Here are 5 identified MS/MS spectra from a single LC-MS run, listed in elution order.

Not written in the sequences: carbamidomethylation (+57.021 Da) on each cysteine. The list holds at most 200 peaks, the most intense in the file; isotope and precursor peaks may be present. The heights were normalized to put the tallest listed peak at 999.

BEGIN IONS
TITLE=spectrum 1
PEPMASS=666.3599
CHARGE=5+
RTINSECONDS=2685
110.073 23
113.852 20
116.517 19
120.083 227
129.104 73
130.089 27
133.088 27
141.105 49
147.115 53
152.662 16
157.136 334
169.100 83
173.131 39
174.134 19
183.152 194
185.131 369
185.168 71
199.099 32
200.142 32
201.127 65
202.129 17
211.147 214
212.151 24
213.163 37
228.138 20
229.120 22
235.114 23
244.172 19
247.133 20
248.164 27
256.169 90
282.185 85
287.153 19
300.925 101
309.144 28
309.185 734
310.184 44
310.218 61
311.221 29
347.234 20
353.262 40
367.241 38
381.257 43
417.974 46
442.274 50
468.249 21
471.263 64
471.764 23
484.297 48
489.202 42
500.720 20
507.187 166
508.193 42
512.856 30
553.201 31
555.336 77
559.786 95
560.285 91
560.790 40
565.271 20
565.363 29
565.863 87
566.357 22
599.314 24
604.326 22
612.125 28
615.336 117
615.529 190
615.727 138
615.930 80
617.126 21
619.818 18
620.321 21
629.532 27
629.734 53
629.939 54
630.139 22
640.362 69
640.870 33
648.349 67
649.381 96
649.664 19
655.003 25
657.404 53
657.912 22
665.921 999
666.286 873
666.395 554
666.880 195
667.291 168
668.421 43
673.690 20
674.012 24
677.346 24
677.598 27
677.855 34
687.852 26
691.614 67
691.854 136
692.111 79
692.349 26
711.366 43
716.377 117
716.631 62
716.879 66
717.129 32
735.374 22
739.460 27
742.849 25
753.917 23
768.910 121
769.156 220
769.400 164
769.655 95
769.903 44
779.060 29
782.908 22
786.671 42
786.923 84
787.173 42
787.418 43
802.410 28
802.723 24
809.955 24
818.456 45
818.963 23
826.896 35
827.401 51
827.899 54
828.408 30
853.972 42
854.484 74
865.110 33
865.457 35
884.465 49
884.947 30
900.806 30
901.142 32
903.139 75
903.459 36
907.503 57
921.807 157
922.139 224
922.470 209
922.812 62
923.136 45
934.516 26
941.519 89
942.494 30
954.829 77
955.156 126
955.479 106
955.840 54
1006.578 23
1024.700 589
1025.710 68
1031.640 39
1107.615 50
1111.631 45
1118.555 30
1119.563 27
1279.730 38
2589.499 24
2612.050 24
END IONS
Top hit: AIAPLVGGGGGGRPDM[Oxidation]AQAGGKNPAGLSDALAHVTK
Match confidence: strong
Modified residues: oxidation on M16
Error: +14.3 ppm
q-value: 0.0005
Protein: Alanine--tRNA ligase (alaS, A0A7Z8CXM3)
Fragment matches: 110.073 [immonium H] | 129.104 [y1-H2O] | 130.089 [y1-NH3] | 147.115 [y1] | 157.136 [a2] | 185.131 [b2] | 248.164 [y2] | 256.169 [b3] | 282.185 [internal-IAP] | 310.218 [internal-PLV] | 311.221 [internal-PLV isotope] | 347.234 [y3] | 367.241 [internal-PLVG] | 381.257 [internal-APLV] | 471.263 [y9^2+] | 471.764 [y9^2+ isotope] | 484.297 [y4] | 555.336 [y5] | 629.532 [y34^5+] | 629.734 [y34^5+ isotope] | 629.939 [y34^5+ 2nd isotope] | 630.139 [y34^5+ 3rd isotope] | 640.362 [y13^2+] | 668.421 [y6] | 739.460 [y7] | 802.410 [b18-H2O^2+] | 818.456 [y17^2+] | 818.963 [y17^2+ isotope] | 853.972 [y18^2+] | 854.484 [y8] | 907.503 [b12] | 921.807 [y30^3+] | 922.139 [y30^3+ isotope] | 922.470 [y30^3+ 2nd isotope] | 922.812 [y30^3+ 3rd isotope] | 941.519 [y9] | 954.829 [y31^3+] | 955.156 [y31^3+ isotope] | 1111.631 [y11] | 1279.730 [y13]

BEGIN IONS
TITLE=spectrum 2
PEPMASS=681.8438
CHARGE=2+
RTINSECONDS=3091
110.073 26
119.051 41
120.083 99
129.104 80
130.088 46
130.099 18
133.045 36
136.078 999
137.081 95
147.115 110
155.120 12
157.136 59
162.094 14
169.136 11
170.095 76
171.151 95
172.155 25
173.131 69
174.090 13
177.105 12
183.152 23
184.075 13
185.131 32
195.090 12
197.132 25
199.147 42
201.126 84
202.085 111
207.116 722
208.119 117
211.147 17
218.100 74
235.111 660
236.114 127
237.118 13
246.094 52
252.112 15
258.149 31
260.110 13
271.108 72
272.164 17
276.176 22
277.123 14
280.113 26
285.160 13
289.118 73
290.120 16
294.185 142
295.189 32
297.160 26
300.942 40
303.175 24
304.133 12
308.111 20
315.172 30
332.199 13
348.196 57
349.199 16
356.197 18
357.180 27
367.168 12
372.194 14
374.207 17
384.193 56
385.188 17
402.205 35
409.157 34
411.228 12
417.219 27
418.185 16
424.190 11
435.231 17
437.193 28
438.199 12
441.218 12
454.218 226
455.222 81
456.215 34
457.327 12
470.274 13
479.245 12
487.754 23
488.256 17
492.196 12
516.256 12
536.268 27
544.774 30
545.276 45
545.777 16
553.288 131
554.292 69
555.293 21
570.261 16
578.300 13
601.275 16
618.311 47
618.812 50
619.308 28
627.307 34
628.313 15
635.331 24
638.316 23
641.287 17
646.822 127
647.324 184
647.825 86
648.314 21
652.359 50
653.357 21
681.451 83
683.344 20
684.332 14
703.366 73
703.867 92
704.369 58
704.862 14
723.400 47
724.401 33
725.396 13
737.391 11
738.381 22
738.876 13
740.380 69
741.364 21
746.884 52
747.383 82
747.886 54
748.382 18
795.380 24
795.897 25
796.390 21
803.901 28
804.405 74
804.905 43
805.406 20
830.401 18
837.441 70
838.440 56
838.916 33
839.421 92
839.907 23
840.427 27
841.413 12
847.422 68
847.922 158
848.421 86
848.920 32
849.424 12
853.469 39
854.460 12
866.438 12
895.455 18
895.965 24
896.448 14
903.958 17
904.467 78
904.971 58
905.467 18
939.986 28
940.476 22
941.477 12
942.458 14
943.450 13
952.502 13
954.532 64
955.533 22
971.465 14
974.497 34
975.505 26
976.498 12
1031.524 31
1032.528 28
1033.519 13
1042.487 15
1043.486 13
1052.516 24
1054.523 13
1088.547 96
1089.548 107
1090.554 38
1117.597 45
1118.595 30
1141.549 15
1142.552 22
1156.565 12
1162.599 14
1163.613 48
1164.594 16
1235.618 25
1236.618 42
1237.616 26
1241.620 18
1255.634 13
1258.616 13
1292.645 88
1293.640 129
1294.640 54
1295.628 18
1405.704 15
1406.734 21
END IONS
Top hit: NMYTIISETYK
Match confidence: very strong
Modified residues: none
Error: +14.2 ppm
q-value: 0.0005
Protein: RQC P-site tRNA stabilizing factor (rqcP, A0A2R8A3D1)
Fragment matches: 129.104 [y1-H2O] | 130.088 [y1-NH3] | 136.078 [immonium Y] | 137.081 [immonium Y isotope] | 147.115 [y1] | 218.100 [a2] | 246.094 [b2] | 409.157 [b3] | 411.228 [y3] | 492.196 [b4-H2O] | 627.307 [y5] | 628.313 [y5 isotope] | 740.380 [y6] | 853.469 [y7] | 954.532 [y8] | 955.533 [y8 isotope] | 1117.597 [y9] | 1118.595 [y9 isotope]

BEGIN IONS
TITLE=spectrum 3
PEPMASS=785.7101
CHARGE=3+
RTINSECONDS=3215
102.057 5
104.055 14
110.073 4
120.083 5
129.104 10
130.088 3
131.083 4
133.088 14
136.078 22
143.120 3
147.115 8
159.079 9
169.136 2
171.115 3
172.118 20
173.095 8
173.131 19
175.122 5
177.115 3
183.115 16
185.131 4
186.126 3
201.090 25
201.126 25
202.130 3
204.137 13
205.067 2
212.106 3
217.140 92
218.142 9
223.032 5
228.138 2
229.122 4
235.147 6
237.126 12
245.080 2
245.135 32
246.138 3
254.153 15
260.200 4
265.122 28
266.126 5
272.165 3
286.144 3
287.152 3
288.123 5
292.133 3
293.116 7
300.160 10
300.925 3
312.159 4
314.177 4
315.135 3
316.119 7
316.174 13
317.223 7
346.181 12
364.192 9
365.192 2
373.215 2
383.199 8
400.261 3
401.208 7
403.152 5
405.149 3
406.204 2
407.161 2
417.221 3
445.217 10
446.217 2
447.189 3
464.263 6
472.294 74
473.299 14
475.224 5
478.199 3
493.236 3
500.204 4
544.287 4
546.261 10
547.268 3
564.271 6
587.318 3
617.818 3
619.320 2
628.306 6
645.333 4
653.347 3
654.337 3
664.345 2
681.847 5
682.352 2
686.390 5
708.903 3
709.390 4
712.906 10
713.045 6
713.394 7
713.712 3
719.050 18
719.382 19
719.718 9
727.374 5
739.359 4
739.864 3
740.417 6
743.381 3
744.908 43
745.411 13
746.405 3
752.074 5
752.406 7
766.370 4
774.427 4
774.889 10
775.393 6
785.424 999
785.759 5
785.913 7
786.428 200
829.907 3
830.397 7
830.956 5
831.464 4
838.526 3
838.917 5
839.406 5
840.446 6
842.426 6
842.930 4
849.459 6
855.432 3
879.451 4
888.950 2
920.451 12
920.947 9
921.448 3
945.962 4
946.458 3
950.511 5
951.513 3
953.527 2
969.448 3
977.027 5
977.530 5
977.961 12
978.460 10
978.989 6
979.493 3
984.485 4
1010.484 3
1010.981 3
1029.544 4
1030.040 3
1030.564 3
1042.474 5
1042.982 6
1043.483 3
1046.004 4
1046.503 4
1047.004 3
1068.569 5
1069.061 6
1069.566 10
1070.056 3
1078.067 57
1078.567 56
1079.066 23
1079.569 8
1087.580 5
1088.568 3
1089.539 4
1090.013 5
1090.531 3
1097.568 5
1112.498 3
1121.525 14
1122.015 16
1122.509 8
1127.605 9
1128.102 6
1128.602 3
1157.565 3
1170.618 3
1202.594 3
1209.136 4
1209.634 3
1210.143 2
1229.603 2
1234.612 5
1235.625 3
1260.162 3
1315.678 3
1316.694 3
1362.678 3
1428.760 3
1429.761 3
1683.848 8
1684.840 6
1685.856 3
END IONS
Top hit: ISAEDYQADGAHLEDYLM[Oxidation]IGK
Match confidence: very strong
Modified residues: oxidation on M18
Error: +14.8 ppm
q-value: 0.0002
Fragment matches: 102.057 [immonium E] | 104.055 [immonium M] | 110.073 [immonium H] | 129.104 [y1-H2O] | 130.088 [y1-NH3] | 136.078 [immonium Y] | 147.115 [y1] | 173.131 [a2] | 183.115 [b2-H2O] | 186.126 [y2-H2O] | 201.126 [b2] | 202.130 [b2 isotope] | 204.137 [y2] | 254.153 [b3-H2O] | 266.126 [internal-GAH] | 272.165 [b3] | 288.123 [internal-SAE] | 315.135 [internal-QAD] | 316.119 [internal-AED] | 317.223 [y3] | 373.215 [a4] | 383.199 [b4-H2O] | 400.261 [y4-CH4SO] | 401.208 [b4] | 403.152 [internal-SAED] | 407.161 [internal-DYQ] | 464.263 [y4] | 478.199 [internal-DYQA] | 617.818 [y10^2+] | 681.847 [y12^2+] | 682.352 [y12^2+ isotope] | 739.359 [y13^2+] | 739.864 [y13^2+ isotope] | 740.417 [y6] | 766.370 [y14-NH3^2+] | 774.889 [y14^2+] | 775.393 [y14^2+ isotope] | 829.907 [y15-H2O^2+] | 830.397 [y15-NH3^2+] | 838.917 [y15^2+] | 855.432 [y7] | 920.451 [y16^2+] | 920.947 [y16^2+ isotope] | 921.448 [y16^2+ 2nd isotope] | 945.962 [y17-CH4SO^2+] | 946.458 [y17-CH4SO^2+ isotope] | 969.448 [y17-NH3^2+] | 977.961 [y17^2+] | 978.460 [y17^2+ isotope] | 984.485 [y8] | 1010.484 [y18-CH4SO^2+] | 1010.981 [y18-CH4SO^2+ isotope] | 1042.474 [y18^2+] | 1042.982 [y18^2+ isotope] | 1043.483 [y18^2+ 2nd isotope] | 1097.568 [y9] | 1112.498 [y20-H2O^2+] | 1121.525 [y20^2+] | 1362.678 [y12]

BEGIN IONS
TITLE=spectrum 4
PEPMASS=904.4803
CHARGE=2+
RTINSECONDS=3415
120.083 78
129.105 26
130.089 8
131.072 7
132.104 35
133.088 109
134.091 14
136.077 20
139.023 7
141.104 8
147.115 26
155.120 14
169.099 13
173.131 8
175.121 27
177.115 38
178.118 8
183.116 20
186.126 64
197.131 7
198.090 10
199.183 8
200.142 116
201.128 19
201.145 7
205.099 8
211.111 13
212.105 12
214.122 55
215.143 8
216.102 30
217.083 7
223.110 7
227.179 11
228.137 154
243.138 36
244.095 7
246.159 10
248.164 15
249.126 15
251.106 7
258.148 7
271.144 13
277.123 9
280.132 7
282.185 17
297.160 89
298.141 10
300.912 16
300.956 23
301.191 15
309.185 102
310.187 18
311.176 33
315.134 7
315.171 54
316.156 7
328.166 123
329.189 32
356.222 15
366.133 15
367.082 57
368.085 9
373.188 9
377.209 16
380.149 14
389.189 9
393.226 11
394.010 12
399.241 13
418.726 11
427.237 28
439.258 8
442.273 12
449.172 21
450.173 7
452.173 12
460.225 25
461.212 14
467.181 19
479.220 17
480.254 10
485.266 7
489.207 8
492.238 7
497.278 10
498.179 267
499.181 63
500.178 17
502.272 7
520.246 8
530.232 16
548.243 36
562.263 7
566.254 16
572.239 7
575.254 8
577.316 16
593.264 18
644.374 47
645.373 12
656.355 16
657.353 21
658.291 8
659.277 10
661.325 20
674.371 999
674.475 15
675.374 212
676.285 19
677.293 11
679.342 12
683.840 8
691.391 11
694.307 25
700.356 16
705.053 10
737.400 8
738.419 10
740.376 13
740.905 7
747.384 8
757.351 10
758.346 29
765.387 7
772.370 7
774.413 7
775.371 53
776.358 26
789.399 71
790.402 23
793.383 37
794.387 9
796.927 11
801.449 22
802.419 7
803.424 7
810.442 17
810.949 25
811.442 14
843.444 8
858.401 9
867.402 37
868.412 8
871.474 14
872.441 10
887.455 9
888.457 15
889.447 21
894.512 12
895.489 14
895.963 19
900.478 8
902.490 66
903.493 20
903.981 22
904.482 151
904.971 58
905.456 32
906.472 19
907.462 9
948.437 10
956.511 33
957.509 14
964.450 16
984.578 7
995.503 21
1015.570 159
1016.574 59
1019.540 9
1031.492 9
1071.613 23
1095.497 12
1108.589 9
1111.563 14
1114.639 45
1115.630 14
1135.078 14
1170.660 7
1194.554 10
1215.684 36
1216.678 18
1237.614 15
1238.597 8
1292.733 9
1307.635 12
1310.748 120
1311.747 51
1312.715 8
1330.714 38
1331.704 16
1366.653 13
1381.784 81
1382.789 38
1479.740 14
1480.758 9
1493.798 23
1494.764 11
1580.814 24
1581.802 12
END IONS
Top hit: NLSYDTVIIDPPSFAR
Match confidence: very strong
Modified residues: none
Error: +17.0 ppm
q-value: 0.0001
Fragment matches: 120.083 [immonium F] | 136.077 [immonium Y] | 173.131 [internal-LS-CO] | 175.121 [y1] | 183.116 [internal-LS-H2O] | 199.183 [internal-II-CO] | 200.142 [a2] | 201.128 [internal-LS] | 201.145 [a2 isotope] | 211.111 [b2-NH3] | 217.083 [internal-DT] | 223.110 [internal-SY-CO] | 227.179 [internal-II] | 228.137 [b2] | 246.159 [y2] | 251.106 [internal-SY] | 297.160 [b3-H2O] | 298.141 [b3-NH3] | 315.171 [b3] | 316.156 [internal-DTV] | 366.133 [internal-SYD] | 380.149 [internal-YDT] | 393.226 [y3] | 439.258 [internal-IIDP] | 460.225 [b4-H2O] | 461.212 [b4-NH3] | 467.181 [internal-SYDT] | 479.220 [internal-LSYD] | 575.254 [b5-H2O] | 577.316 [y5] | 593.264 [b5] | 656.355 [y6-H2O] | 657.353 [y12-NH3^2+] | 674.371 [y6] | 675.374 [y6 isotope] | 694.307 [b6] | 765.387 [a7] | 772.370 [y7-NH3] | 775.371 [b7-H2O] | 776.358 [b7-NH3] | 789.399 [y7] | 790.402 [y7 isotope] | 793.383 [b7] | 794.387 [b7 isotope] | 888.457 [b8-H2O] | 889.447 [b8-NH3] | 895.963 [precursor-NH3^2+] | 902.490 [y8] | 903.493 [y8 isotope] | 904.482 [precursor^2+] | 906.472 [b8] | 1015.570 [y9] | 1016.574 [y9 isotope] | 1114.639 [y10] | 1215.684 [y11] | 1216.678 [y11 isotope] | 1312.715 [y12-H2O] | 1330.714 [y12] | 1580.814 [y14]

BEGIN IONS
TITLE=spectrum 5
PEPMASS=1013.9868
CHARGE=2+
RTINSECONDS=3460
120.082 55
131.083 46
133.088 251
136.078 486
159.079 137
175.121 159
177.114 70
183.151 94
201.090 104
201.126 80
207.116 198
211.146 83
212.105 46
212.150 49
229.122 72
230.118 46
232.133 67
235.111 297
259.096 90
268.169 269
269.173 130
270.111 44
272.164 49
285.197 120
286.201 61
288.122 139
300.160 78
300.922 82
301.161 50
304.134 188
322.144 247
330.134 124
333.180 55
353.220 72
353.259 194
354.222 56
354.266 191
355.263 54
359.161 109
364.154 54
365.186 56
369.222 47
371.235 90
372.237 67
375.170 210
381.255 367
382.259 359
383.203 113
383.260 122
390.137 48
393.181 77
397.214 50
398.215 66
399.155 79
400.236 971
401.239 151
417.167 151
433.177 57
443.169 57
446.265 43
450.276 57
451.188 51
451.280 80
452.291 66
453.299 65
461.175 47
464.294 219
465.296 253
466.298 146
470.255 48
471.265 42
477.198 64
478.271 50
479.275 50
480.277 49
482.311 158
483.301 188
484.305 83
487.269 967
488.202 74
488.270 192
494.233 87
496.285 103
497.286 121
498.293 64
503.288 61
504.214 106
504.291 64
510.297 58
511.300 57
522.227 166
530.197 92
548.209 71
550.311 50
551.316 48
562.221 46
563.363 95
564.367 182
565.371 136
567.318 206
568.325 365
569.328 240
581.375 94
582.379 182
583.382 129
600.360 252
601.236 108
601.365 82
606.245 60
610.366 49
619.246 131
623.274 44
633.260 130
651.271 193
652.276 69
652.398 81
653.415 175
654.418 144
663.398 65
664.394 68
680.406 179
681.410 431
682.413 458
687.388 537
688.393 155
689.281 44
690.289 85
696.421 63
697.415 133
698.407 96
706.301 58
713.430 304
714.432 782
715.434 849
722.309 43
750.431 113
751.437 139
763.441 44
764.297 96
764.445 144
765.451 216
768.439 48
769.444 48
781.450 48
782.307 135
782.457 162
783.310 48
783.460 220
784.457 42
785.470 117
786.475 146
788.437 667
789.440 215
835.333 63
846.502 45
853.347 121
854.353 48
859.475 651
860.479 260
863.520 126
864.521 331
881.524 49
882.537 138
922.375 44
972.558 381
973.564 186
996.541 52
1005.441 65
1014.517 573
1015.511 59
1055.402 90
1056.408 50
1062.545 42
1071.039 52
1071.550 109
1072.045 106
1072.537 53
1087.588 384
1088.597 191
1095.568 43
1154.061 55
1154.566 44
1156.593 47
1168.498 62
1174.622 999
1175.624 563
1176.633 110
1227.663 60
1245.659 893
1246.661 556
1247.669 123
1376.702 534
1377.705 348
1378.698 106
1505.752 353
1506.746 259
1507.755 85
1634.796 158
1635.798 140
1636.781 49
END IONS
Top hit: YASAEEMASDLATSLSPQR
Match confidence: very strong
Modified residues: none
Error: +13.7 ppm
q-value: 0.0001
Protein: non-specific serine/threonine protein kinase (CKN69_10845, A0A7Z8G4C4)
Fragment matches: 131.083 [internal-AS-CO] | 136.078 [immonium Y] | 159.079 [internal-AS] | 175.121 [y1] | 201.090 [internal-AE] | 201.126 [internal-SL] | 207.116 [a2] | 212.105 [internal-ASA-H2O] | 229.122 [internal-DL] | 230.118 [internal-ASA] | 235.111 [b2] | 259.096 [internal-EE] | 270.111 [internal-SAE-H2O] | 288.122 [internal-SAE] | 300.160 [internal-DLA] | 304.134 [b3-H2O] | 322.144 [b3] | 330.134 [internal-AEE] | 359.161 [internal-ASAE] | 365.186 [a4] | 375.170 [b4-H2O] | 390.137 [internal-EEM] | 393.181 [b4] | 400.236 [y3] | 401.239 [y3 isotope] | 417.167 [internal-SAEE] | 461.175 [internal-AEEM] | 478.271 [y9-NH3^2+] | 487.269 [y4] | 488.270 [y4 isotope] | 494.233 [a5] | 504.214 [b5-H2O] | 522.227 [b5] | 600.360 [y5] | 601.365 [y5 isotope] | 623.274 [a6] | 633.260 [b6-H2O] | 651.271 [b6] | 652.276 [b6 isotope] | 687.388 [y6] | 688.393 [y6 isotope] | 764.297 [b7-H2O] | 782.307 [b7] | 783.310 [b7 isotope] | 788.437 [y7] | 789.440 [y7 isotope] | 835.333 [b8-H2O] | 853.347 [b8] | 854.353 [b8 isotope] | 859.475 [y8] | 860.479 [y8 isotope] | 922.375 [b9-H2O] | 972.558 [y9] | 973.564 [y9 isotope] | 1087.588 [y10] | 1088.597 [y10 isotope] | 1168.498 [b11] | 1174.622 [y11] | 1175.624 [y11 isotope] | 1176.633 [y11 2nd isotope] | 1245.659 [y12] | 1246.661 [y12 isotope] | 1247.669 [y12 2nd isotope] | 1376.702 [y13] | 1377.705 [y13 isotope] | 1378.698 [y13 2nd isotope] | 1505.752 [y14] | 1506.746 [y14 isotope] | 1507.755 [y14 2nd isotope] | 1634.796 [y15] | 1635.798 [y15 isotope]

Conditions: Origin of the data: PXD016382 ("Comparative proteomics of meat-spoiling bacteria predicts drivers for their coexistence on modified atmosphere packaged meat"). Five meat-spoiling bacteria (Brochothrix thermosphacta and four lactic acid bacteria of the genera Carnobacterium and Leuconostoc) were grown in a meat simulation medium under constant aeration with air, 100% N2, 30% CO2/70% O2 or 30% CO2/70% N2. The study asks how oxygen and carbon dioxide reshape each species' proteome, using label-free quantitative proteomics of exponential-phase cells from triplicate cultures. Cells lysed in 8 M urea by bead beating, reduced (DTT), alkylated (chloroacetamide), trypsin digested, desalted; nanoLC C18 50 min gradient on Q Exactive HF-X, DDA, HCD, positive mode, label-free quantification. Conditions of this sample: material: bacterial cells; medium: meat simulation medium; time: exponential growth phase. Proteolysis was carried out with trypsin. Spectra were recorded on Q Exactive HF-X using HCD fragmentation.